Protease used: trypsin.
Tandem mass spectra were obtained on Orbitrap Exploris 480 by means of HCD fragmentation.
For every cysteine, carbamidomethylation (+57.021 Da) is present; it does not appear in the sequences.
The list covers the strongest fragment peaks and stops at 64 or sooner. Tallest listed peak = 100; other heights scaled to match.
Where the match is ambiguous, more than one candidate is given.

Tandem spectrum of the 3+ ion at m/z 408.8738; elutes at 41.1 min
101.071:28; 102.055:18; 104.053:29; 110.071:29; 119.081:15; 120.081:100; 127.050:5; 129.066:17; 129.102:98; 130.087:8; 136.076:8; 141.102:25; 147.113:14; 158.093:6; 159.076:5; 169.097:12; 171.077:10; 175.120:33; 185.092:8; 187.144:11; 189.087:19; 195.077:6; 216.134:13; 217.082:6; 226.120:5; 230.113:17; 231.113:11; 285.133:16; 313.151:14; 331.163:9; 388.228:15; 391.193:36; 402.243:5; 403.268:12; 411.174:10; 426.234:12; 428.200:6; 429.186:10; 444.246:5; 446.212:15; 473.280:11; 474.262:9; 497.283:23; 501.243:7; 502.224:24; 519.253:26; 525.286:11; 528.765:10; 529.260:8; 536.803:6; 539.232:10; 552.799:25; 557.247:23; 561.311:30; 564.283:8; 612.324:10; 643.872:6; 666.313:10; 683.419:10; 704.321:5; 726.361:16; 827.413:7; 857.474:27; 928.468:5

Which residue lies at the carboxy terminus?
The residue is arginine (R).

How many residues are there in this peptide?
It has 13 residues.

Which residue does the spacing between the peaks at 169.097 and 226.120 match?
A difference of 57.023 is observed; it matches glycine (G), residue mass 57.021.

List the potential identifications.
PAGATTNSHGGVR (confidence 0.99)

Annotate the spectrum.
[(175.120, "y1"), (388.228, "y4"), (525.286, "y5"), (612.324, "y6"), (726.361, "y7"), (827.413, "y8"), (928.468, "y9"), (528.765, "y11²⁺"), (564.283, "y12²⁺"), (169.097, "b2"), (226.120, "b3"), (158.093, "y1-NH3"), (141.102, "a2"), (110.071, "H immonium")]

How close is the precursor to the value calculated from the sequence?
Compared with the calculated m/z (408.8742), the error amounts to -0.9 ppm.